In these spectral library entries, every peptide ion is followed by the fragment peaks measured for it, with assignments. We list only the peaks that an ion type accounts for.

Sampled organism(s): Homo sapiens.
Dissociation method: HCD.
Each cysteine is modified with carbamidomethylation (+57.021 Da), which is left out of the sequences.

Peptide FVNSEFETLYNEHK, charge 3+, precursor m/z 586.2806
110.071 (7) [immonium H]
120.081 (100) [immonium F]
129.102 (11) [y1-H2O]
130.086 (3) [y1-NH3]
136.075 (14) [immonium Y]
147.113 (11) [y1]
174.087 (5) [internal NS-CO]
187.144 (4) [internal TL-CO]
202.082 (15) [internal NS]
215.139 (6) [internal TL]
217.082 (6) [internal SE]
219.149 (76) [a2]
247.144 (18) [b2]
249.123 (3) [internal EF-CO]
266.161 (6) [y2-H2O]
277.118 (8) [internal EF]
284.171 (12) [y2]
313.114 (7) [internal NSE-H2O]
331.124 (18) [internal NSE]
527.255 (12) [y4]
590.786 (6) [y9(2+)]
646.298 (3) [y10-H2O(2+)]
690.318 (36) [y5]
698.822 (8) [y11(2+)]
755.838 (8) [y12(2+)]
803.401 (14) [y6]
904.451 (25) [y7]
1033.493 (18) [y8]
1180.567 (16) [y9]
Match confidence: secure